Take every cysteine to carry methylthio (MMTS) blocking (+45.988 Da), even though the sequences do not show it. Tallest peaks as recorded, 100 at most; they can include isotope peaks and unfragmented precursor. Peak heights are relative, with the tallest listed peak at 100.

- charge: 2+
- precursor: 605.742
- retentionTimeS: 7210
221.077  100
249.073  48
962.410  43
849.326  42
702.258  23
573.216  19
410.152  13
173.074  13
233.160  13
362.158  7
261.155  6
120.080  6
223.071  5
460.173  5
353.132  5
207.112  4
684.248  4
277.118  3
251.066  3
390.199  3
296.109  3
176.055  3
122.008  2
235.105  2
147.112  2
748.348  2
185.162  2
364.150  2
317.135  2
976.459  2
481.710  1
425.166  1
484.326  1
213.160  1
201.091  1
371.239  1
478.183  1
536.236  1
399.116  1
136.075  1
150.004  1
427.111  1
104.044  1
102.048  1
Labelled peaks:
y1 +K: 147.112
y2 +C: 296.109
y3 +G: 353.132
y4 +G: 410.152
y5 +Y: 573.216
y6 +E: 702.258
y7 +F: 849.326
y7^2+: 425.166
y8 +L: 962.410
y8^2+: 481.710
b2 +CV: 249.073
b3 +L: 362.158
y6-H2O: 684.248
a1: 122.008
a2: 221.077
VL internal: 213.160
FE internal: 277.118
LFE internal: 390.199
YGGC internal: 427.111
imm F: 120.080
imm Y: 136.075
Matches:
* CVLFEYGGCK - 0.99
Chemical formula: C52H79N11O14S4
Calculated monoisotopic mass: 1209.4691 Da
Explained intensity: 83%
Bonds covered: 8 of 9
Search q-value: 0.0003
Neutral mass: 1209.469 Da
Order not shown by the fragments: C1-V2

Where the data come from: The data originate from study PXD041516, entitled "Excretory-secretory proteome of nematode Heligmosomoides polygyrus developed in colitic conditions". Biological source: Heligmosomoides polygyrus bakeri. Conditions of this sample: material: excretory-secretory products; time: L4 stage (6 days post infection). Peptides were generated by digestion with trypsin. Source instrument: LTQ Orbitrap Elite.